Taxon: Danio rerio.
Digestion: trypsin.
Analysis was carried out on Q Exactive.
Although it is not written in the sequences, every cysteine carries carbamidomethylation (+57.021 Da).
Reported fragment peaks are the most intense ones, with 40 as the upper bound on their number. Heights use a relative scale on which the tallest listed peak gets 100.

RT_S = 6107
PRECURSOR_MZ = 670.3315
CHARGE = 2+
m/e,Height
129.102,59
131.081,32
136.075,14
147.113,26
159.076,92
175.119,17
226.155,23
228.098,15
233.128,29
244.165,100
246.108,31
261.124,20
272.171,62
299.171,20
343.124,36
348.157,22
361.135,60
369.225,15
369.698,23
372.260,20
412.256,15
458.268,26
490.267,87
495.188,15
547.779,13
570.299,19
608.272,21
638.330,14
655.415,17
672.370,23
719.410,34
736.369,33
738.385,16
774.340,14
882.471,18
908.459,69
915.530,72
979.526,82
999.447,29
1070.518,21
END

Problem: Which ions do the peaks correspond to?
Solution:
129.102 → y1-H2O
131.081 → a2
136.075 → imm(Y)
147.113 → y1
159.076 → b2
226.155 → y2-H2O
228.098 → b3-H2O
233.128 → internal-PY-CO
244.165 → y2
246.108 → b3
261.124 → internal-PY
343.124 → b4-H2O
348.157 → internal-PYS
361.135 → b4
372.260 → y3
458.268 → y8-CH4SO 2+
490.267 → y8 2+
495.188 → internal-PYSM(ox)
547.779 → y9 2+
608.272 → internal-PYSM(ox)L
638.330 → prec-CH4SO 2+
655.415 → y6-CH4SO
719.410 → y6
736.369 → internal-PYSM(ox)LK
882.471 → y7
915.530 → y8-CH4SO
979.526 → y8

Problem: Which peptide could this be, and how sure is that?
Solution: TGSDPYSM(ox)LKPK
Confidence in the match: high, 99%

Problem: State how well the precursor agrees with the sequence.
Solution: Error in ppm: -0.4 (calculated m/z 670.3318).

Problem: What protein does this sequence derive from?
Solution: Cytochrome c oxidase subunit 5B, mitochondrial (cox5ba, Q6IQU9), residues 54 to 65.